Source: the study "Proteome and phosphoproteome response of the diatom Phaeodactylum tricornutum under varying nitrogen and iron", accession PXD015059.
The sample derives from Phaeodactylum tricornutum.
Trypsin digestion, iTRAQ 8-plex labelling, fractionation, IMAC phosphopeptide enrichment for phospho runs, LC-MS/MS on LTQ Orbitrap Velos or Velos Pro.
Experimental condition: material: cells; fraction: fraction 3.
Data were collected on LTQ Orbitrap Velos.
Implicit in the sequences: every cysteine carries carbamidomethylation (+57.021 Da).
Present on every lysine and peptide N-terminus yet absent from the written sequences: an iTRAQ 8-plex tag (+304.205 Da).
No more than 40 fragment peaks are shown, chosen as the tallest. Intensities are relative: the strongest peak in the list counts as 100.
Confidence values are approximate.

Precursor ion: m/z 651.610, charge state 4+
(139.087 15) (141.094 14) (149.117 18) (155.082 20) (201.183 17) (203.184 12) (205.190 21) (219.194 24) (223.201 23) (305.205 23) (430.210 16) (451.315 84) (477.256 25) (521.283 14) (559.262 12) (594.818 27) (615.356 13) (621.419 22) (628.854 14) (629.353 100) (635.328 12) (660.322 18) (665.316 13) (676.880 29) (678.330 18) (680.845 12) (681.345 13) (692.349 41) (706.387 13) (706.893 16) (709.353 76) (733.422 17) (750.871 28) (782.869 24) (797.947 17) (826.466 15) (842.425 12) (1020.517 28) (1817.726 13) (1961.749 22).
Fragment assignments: 451.315: y1 +K, 621.419: y3 +GL, 635.328: b3 +NTD, 692.349: b4 +G, 676.880: b7++ +VEK, 733.422: b8++ +I, 797.947: b9++ +E, 1020.517: b14++
Plausible peptides:
#1 NTDGVEKIEADSDGLK, probability 99%
Mods: only the fixed ones
Molecular formula: C90[13C]21H187N28[15N]3O39
Calculated monoisotopic mass: 2602.4218 Da
Matched intensity: 26%
Measured neutral mass: 2602.411 Da
Residues whose order the peaks leave open: N1-D3, V5-K7, A10-D13